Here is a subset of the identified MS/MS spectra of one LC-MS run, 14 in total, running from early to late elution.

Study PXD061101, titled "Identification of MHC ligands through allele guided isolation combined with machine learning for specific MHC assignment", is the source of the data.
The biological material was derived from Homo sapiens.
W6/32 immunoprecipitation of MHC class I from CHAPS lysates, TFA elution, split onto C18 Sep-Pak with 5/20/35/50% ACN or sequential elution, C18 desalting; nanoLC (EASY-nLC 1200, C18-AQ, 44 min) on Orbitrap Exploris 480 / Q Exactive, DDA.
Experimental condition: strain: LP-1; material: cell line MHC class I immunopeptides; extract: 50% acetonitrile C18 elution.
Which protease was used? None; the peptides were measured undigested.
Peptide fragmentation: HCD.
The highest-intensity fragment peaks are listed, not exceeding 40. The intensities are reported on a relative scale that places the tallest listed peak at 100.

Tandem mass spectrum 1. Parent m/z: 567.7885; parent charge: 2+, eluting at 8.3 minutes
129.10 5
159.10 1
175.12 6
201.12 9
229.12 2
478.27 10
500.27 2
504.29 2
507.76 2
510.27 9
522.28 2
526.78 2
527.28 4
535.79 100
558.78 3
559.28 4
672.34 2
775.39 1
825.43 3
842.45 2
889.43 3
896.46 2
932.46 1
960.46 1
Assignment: DINSRNM[Oxidation]IR - strong, 90%
Matched intensity: 85%
Cleavages seen: 3 of 8
Annotated peaks:
129.10 5 ?
159.10 1 ?
175.12 6 y1
201.12 9 a2
229.12 2 b2
478.27 10 y8-CH4SO^2+
500.27 2 ?
504.29 2 ?
507.76 2 ?
510.27 9 y8^2+
522.28 2 ?
526.78 2 ?
527.28 4 ?
535.79 100 precursor-CH4SO^2+
558.78 3 precursor-H2O^2+
559.28 4 precursor-NH3^2+
672.34 2 ?
775.39 1 y6-NH3
825.43 3 ?
842.45 2 ?
889.43 3 y7-NH3
896.46 2 b8-CH4SO
932.46 1 a8
960.46 1 b8

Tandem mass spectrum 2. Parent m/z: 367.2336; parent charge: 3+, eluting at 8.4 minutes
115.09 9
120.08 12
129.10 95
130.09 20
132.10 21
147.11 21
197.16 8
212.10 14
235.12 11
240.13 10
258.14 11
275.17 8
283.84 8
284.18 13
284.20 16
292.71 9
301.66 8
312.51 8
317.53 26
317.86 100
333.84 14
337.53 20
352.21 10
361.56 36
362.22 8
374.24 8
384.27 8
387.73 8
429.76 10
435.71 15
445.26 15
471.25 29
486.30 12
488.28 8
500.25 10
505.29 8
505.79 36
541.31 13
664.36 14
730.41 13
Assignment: KIKEINVQK - very strong, 99%
Matched intensity: 34%
Cleavages seen: 7 of 8
Annotated peaks:
115.09 9 ?
120.08 12 ?
129.10 95 y1-H2O
130.09 20 y1-NH3
132.10 21 ?
147.11 21 y1
197.16 8 ?
212.10 14 ?
235.12 11 ?
240.13 10 ?
258.14 11 y2-NH3
275.17 8 y2
283.84 8 ?
284.18 13 ?
284.20 16 ?
292.71 9 ?
301.66 8 ?
312.51 8 ?
317.53 26 ?
317.86 100 ?
333.84 14 ?
337.53 20 ?
352.21 10 ?
361.56 36 precursor-NH3^3+
362.22 8 ?
374.24 8 y3
384.27 8 ?
387.73 8 ?
429.76 10 y7^2+
435.71 15 ?
445.26 15 ?
471.25 29 ?
486.30 12 y8^2+
488.28 8 y4
500.25 10 ?
505.29 8 ?
505.79 36 ?
541.31 13 ?
664.36 14 ?
730.41 13 y6

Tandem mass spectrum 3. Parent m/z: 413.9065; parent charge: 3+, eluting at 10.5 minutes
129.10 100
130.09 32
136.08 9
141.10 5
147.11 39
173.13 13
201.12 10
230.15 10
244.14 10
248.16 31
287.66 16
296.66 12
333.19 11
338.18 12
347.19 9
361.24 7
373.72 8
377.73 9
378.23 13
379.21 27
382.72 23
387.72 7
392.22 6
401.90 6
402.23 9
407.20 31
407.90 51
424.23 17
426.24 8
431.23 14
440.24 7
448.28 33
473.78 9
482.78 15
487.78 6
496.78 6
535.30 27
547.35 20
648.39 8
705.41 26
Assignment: RSYKGTVSITK - very strong, 99%
Matched intensity: 80%
Cleavages seen: 9 of 10
Annotated peaks:
129.10 100 y1-H2O
130.09 32 y1-NH3
136.08 9 Imm-Y
141.10 5 ?
147.11 39 y1
173.13 13 int(TV-CO)
201.12 10 int(TV)
230.15 10 y2-H2O
244.14 10 b2
248.16 31 y2
287.66 16 b5-H2O^2+
296.66 12 b5^2+
333.19 11 ?
338.18 12 b6-H2O^2+
347.19 9 b6^2+
361.24 7 y3
373.72 8 ?
377.73 9 ?
378.23 13 ?
379.21 27 a3
382.72 23 ?
387.72 7 b7-H2O^2+
392.22 6 ?
401.90 6 ?
402.23 9 ?
407.20 31 b3
407.90 51 precursor-H2O^3+
424.23 17 ?
426.24 8 ?
431.23 14 b8-H2O^2+
440.24 7 b8^2+
448.28 33 y4
473.78 9 ?
482.78 15 ?
487.78 6 b9-H2O^2+
496.78 6 b9^2+
535.30 27 b4
547.35 20 y5
648.39 8 y6
705.41 26 y7

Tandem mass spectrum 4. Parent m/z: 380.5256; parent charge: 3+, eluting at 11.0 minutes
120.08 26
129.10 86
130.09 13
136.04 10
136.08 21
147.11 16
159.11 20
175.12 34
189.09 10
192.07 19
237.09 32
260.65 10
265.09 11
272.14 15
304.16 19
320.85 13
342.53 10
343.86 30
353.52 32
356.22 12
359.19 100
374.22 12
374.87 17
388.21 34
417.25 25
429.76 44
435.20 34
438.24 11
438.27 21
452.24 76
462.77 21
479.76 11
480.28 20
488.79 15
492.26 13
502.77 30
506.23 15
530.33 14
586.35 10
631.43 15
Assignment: DRYLARQM[Oxidation]A - very strong, 98%
Matched intensity: 32%
Cleavages seen: 4 of 8
Annotated peaks:
120.08 26 ?
129.10 86 ?
130.09 13 ?
136.04 10 ?
136.08 21 Imm-Y
147.11 16 ?
159.11 20 ?
175.12 34 ?
189.09 10 ?
192.07 19 ?
237.09 32 y2
260.65 10 ?
265.09 11 ?
272.14 15 b2
304.16 19 ?
320.85 13 ?
342.53 10 ?
343.86 30 ?
353.52 32 ?
356.22 12 ?
359.19 100 precursor-CH4SO^3+
374.22 12 ?
374.87 17 ?
388.21 34 b6^2+
417.25 25 ?
429.76 44 ?
435.20 34 b3
438.24 11 ?
438.27 21 ?
452.24 76 b7^2+
462.77 21 ?
479.76 11 ?
480.28 20 ?
488.79 15 ?
492.26 13 ?
502.77 30 ?
506.23 15 ?
530.33 14 ?
586.35 10 ?
631.43 15 ?

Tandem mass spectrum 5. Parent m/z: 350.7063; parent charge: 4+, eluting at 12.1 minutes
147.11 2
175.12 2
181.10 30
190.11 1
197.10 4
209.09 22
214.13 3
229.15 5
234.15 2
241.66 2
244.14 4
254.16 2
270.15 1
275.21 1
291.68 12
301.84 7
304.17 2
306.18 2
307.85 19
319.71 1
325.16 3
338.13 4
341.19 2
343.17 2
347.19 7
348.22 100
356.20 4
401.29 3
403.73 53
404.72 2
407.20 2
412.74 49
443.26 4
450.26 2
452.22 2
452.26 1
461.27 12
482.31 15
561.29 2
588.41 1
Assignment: RSYNYKTIVKK - strong, 90%
Matched intensity: 3%
Cleavages seen: 5 of 10
Annotated peaks:
147.11 2 y1
175.12 2 ?
181.10 30 ?
190.11 1 ?
197.10 4 ?
209.09 22 ?
214.13 3 ?
229.15 5 ?
234.15 2 ?
241.66 2 ?
244.14 4 b2
254.16 2 ?
270.15 1 ?
275.21 1 y2
291.68 12 ?
301.84 7 ?
304.17 2 ?
306.18 2 ?
307.85 19 ?
319.71 1 ?
325.16 3 ?
338.13 4 ?
341.19 2 ?
343.17 2 ?
347.19 7 ?
348.22 100 ?
356.20 4 ?
401.29 3 ?
403.73 53 ?
404.72 2 ?
407.20 2 b3
412.74 49 ?
443.26 4 ?
450.26 2 ?
452.22 2 ?
452.26 1 ?
461.27 12 ?
482.31 15 ?
561.29 2 ?
588.41 1 y5

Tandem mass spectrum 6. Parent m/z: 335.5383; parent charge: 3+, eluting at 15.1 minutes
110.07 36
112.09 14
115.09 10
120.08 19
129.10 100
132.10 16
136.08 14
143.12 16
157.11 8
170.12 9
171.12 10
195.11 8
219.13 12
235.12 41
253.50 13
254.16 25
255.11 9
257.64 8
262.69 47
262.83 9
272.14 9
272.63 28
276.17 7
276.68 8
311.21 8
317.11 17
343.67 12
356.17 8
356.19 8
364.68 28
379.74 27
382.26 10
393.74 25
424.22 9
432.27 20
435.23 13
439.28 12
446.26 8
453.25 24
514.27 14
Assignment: RPKGLPHSL - very strong, 99%
Matched intensity: 28%
Cleavages seen: 7 of 8
Annotated peaks:
110.07 36 Imm-H
112.09 14 Imm-R-NH3
115.09 10 ?
120.08 19 ?
129.10 100 ?
132.10 16 y1
136.08 14 ?
143.12 16 ?
157.11 8 ?
170.12 9 ?
171.12 10 ?
195.11 8 ?
219.13 12 y2
235.12 41 ?
253.50 13 ?
254.16 25 b2
255.11 9 ?
257.64 8 ?
262.69 47 ?
262.83 9 ?
272.14 9 ?
272.63 28 ?
276.17 7 ?
276.68 8 b5^2+
311.21 8 ?
317.11 17 ?
343.67 12 ?
356.17 8 ?
356.19 8 y3
364.68 28 ?
379.74 27 ?
382.26 10 b3
393.74 25 b7^2+
424.22 9 ?
432.27 20 ?
435.23 13 y4-H2O
439.28 12 b4
446.26 8 ?
453.25 24 y4
514.27 14 ?

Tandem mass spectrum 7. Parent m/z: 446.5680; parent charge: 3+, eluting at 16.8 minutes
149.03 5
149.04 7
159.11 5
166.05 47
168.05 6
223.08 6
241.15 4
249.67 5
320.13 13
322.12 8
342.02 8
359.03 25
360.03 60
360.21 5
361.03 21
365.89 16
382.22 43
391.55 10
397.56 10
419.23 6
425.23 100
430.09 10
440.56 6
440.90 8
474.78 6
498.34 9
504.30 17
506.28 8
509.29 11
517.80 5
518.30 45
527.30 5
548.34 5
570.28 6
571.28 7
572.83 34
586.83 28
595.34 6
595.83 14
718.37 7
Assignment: APRRPWLASHM[Oxidation] - strong, 90%
Matched intensity: 40%
Cleavages seen: 4 of 10
Annotated peaks:
149.03 5 ?
149.04 7 ?
159.11 5 ?
166.05 47 y1
168.05 6 ?
223.08 6 ?
241.15 4 b4^2+
249.67 5 ?
320.13 13 ?
322.12 8 ?
342.02 8 ?
359.03 25 ?
360.03 60 ?
360.21 5 ?
361.03 21 ?
365.89 16 ?
382.22 43 ?
391.55 10 ?
397.56 10 ?
419.23 6 ?
425.23 100 precursor-CH4SO^3+
430.09 10 ?
440.56 6 precursor-H2O^3+
440.90 8 precursor-NH3^3+
474.78 6 b8^2+
498.34 9 ?
504.30 17 ?
506.28 8 ?
509.29 11 b9-H2O^2+
517.80 5 ?
518.30 45 b9^2+
527.30 5 ?
548.34 5 ?
570.28 6 ?
571.28 7 ?
572.83 34 ?
586.83 28 b10^2+
595.34 6 ?
595.83 14 ?
718.37 7 ?

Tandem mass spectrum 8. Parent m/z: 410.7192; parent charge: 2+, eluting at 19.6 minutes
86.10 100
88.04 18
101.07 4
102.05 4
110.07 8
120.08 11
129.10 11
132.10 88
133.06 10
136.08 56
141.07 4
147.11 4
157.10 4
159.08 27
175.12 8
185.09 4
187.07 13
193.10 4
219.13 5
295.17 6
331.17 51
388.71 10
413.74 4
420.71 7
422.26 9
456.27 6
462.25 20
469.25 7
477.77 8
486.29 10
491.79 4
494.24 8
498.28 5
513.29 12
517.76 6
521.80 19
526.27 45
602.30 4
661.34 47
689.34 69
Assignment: SPRGAGYL - very strong, 98%
Matched intensity: 59%
Cleavages seen: 4 of 7
Annotated peaks:
86.10 100 Imm-L/I
88.04 18 ?
101.07 4 ?
102.05 4 ?
110.07 8 ?
120.08 11 ?
129.10 11 ?
132.10 88 y1
133.06 10 ?
136.08 56 Imm-Y
141.07 4 ?
147.11 4 ?
157.10 4 a2
159.08 27 ?
175.12 8 ?
185.09 4 b2
187.07 13 ?
193.10 4 ?
219.13 5 ?
295.17 6 y2
331.17 51 ?
388.71 10 ?
413.74 4 ?
420.71 7 ?
422.26 9 ?
456.27 6 ?
462.25 20 ?
469.25 7 b5
477.77 8 ?
486.29 10 ?
491.79 4 ?
494.24 8 ?
498.28 5 a6
513.29 12 ?
517.76 6 ?
521.80 19 ?
526.27 45 b6
602.30 4 int(PRGAGY)
661.34 47 a7
689.34 69 b7

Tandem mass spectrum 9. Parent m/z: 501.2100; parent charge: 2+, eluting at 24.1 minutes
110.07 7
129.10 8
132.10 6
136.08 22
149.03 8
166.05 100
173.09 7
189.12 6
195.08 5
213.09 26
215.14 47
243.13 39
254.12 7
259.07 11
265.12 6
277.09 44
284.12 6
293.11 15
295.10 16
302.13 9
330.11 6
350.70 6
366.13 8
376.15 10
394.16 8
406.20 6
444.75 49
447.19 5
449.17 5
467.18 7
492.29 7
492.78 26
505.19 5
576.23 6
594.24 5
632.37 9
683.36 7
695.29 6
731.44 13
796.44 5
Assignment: LEYETAEM[Oxidation] - very strong, 99%
Matched intensity: 60%
Cleavages seen: 6 of 7
Annotated peaks:
110.07 7 ?
129.10 8 ?
132.10 6 ?
136.08 22 Imm-Y
149.03 8 ?
166.05 100 y1
173.09 7 int(TA)
189.12 6 ?
195.08 5 ?
213.09 26 ?
215.14 47 a2
243.13 39 b2
254.12 7 ?
259.07 11 ?
265.12 6 int(EY-CO)
277.09 44 y2-H2O
284.12 6 ?
293.11 15 int(EY)
295.10 16 y2
302.13 9 y3-CH4SO
330.11 6 ?
350.70 6 ?
366.13 8 y3
376.15 10 int(YET-H2O)
394.16 8 int(YET)
406.20 6 b3
444.75 49 ?
447.19 5 ?
449.17 5 y4-H2O
467.18 7 y4
492.29 7 ?
492.78 26 ?
505.19 5 ?
576.23 6 ?
594.24 5 ?
632.37 9 ?
683.36 7 ?
695.29 6 y6-CH4SO
731.44 13 ?
796.44 5 ?

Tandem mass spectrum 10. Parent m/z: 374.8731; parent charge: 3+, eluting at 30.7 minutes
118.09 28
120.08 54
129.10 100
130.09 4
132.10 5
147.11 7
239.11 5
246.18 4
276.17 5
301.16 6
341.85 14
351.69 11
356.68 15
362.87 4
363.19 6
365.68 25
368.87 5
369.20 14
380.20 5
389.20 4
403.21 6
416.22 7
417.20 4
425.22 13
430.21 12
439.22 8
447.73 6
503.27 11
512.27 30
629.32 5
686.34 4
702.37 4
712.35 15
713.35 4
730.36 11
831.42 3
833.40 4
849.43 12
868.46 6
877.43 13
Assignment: HTRSFTFKV - very strong, 99%
Matched intensity: 49%
Cleavages seen: 5 of 8
Annotated peaks:
118.09 28 y1
120.08 54 Imm-F
129.10 100 ?
130.09 4 ?
132.10 5 ?
147.11 7 ?
239.11 5 b2
246.18 4 y2
276.17 5 int(FK)
301.16 6 ?
341.85 14 ?
351.69 11 ?
356.68 15 b6-H2O^2+
362.87 4 ?
363.19 6 ?
365.68 25 b6^2+
368.87 5 precursor-H2O^3+
369.20 14 precursor-NH3^3+
380.20 5 ?
389.20 4 ?
403.21 6 ?
416.22 7 ?
417.20 4 ?
425.22 13 ?
430.21 12 b7-H2O^2+
439.22 8 b7^2+
447.73 6 ?
503.27 11 b8^2+
512.27 30 ?
629.32 5 b5
686.34 4 ?
702.37 4 a6
712.35 15 b6-H2O
713.35 4 ?
730.36 11 b6
831.42 3 ?
833.40 4 ?
849.43 12 a7
868.46 6 ?
877.43 13 b7

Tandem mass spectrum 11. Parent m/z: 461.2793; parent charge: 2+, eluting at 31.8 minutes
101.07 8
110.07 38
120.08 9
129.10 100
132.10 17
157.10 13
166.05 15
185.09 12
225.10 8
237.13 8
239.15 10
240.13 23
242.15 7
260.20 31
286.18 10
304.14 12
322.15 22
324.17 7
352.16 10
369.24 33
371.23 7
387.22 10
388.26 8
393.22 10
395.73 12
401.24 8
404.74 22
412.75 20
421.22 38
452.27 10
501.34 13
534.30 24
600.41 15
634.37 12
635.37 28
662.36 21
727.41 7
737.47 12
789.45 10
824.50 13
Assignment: PSHVIQKL - very strong, 99%
Matched intensity: 64%
Cleavages seen: 7 of 7
Annotated peaks:
101.07 8 Imm-Q
110.07 38 Imm-H
120.08 9 ?
129.10 100 ?
132.10 17 y1
157.10 13 a2
166.05 15 ?
185.09 12 b2
225.10 8 int(SH)
237.13 8 int(HV)
239.15 10 ?
240.13 23 ?
242.15 7 int(IQ)
260.20 31 y2
286.18 10 ?
304.14 12 b3-H2O
322.15 22 b3
324.17 7 int(SHV)
352.16 10 ?
369.24 33 y6^2+
371.23 7 y3-NH3
387.22 10 b7-NH3^2+
388.26 8 y3
393.22 10 a4
395.73 12 b7^2+
401.24 8 ?
404.74 22 ?
412.75 20 y7^2+
421.22 38 b4
452.27 10 precursor-H2O^2+
501.34 13 y4
534.30 24 b5
600.41 15 y5
634.37 12 a6
635.37 28 ?
662.36 21 b6
727.41 7 ?
737.47 12 y6
789.45 10 ?
824.50 13 y7

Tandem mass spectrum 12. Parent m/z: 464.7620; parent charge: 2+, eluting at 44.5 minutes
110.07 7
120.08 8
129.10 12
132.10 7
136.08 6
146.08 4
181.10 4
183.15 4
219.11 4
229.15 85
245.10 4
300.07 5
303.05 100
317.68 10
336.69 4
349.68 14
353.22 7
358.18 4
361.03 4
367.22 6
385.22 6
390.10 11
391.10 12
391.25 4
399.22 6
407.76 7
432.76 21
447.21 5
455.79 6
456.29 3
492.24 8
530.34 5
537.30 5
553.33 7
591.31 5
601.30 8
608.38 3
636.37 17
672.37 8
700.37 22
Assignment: M[Oxidation]PLKDVPL - very strong, 99%
Matched intensity: 43%
Cleavages seen: 6 of 7
Annotated peaks:
110.07 7 ?
120.08 8 ?
129.10 12 ?
132.10 7 y1
136.08 6 ?
146.08 4 ?
181.10 4 b2-CH4SO
183.15 4 ?
219.11 4 ?
229.15 85 y2
245.10 4 b2
300.07 5 ?
303.05 100 ?
317.68 10 ?
336.69 4 ?
349.68 14 ?
353.22 7 ?
358.18 4 b3
361.03 4 ?
367.22 6 ?
385.22 6 ?
390.10 11 ?
391.10 12 ?
391.25 4 y7^2+
399.22 6 b7^2+
407.76 7 ?
432.76 21 precursor-CH4SO^2+
447.21 5 ?
455.79 6 ?
456.29 3 ?
492.24 8 ?
530.34 5 ?
537.30 5 b5-CH4SO
553.33 7 y5-H2O
591.31 5 ?
601.30 8 b5
608.38 3 ?
636.37 17 b6-CH4SO
672.37 8 a6
700.37 22 b6

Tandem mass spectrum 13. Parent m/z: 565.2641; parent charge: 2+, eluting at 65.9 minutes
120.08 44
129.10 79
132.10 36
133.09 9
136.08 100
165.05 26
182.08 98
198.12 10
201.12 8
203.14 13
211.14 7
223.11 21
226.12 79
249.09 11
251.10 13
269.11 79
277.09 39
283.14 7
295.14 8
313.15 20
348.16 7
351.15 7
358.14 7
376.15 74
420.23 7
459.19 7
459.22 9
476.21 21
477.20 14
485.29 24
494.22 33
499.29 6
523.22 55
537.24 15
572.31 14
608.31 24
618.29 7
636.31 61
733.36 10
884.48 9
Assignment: M[Oxidation]EVFLPQSY - very strong, 99%
Matched intensity: 75%
Cleavages seen: 7 of 8
Annotated peaks:
120.08 44 Imm-F
129.10 79 ?
132.10 36 ?
133.09 9 ?
136.08 100 Imm-Y
165.05 26 ?
182.08 98 y1
198.12 10 int(PQ-CO)
201.12 8 ?
203.14 13 ?
211.14 7 int(LP)
223.11 21 ?
226.12 79 int(PQ)
249.09 11 a2
251.10 13 y2-H2O
269.11 79 y2
277.09 39 b2
283.14 7 ?
295.14 8 int(PQS-H2O)
313.15 20 int(PQS)
348.16 7 a3
351.15 7 ?
358.14 7 b3-H2O
376.15 74 b3
420.23 7 ?
459.19 7 ?
459.22 9 b4-CH4SO
476.21 21 y4-H2O
477.20 14 y4-NH3
485.29 24 ?
494.22 33 y4
499.29 6 ?
523.22 55 b4
537.24 15 ?
572.31 14 b5-CH4SO
608.31 24 a5
618.29 7 b5-H2O
636.31 61 b5
733.36 10 b6
884.48 9 ?

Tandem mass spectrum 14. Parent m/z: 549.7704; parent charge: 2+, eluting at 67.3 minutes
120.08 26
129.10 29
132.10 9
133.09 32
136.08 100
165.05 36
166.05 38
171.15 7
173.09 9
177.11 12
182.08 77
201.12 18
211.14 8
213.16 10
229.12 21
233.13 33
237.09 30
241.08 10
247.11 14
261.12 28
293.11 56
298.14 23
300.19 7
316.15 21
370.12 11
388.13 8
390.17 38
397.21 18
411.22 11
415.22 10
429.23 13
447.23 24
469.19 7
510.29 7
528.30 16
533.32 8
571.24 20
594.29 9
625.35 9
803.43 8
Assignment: VESVLPYEY - very strong, 99%
Matched intensity: 61%
Cleavages seen: 6 of 8
Annotated peaks:
120.08 26 ?
129.10 29 ?
132.10 9 ?
133.09 32 ?
136.08 100 Imm-Y
165.05 36 ?
166.05 38 ?
171.15 7 ?
173.09 9 ?
177.11 12 ?
182.08 77 y1
201.12 18 a2
211.14 8 int(LP)
213.16 10 int(VL)
229.12 21 b2
233.13 33 int(PY-CO)
237.09 30 ?
241.08 10 ?
247.11 14 ?
261.12 28 int(PY)
293.11 56 y2-H2O
298.14 23 b3-H2O
300.19 7 int(SVL)
316.15 21 b3
370.12 11 ?
388.13 8 ?
390.17 38 int(PYE)
397.21 18 b4-H2O
411.22 11 ?
415.22 10 b4
429.23 13 int(ESVL)
447.23 24 ?
469.19 7 ?
510.29 7 b5-H2O
528.30 16 b5
533.32 8 ?
571.24 20 y4
594.29 9 ?
625.35 9 b6
803.43 8 ?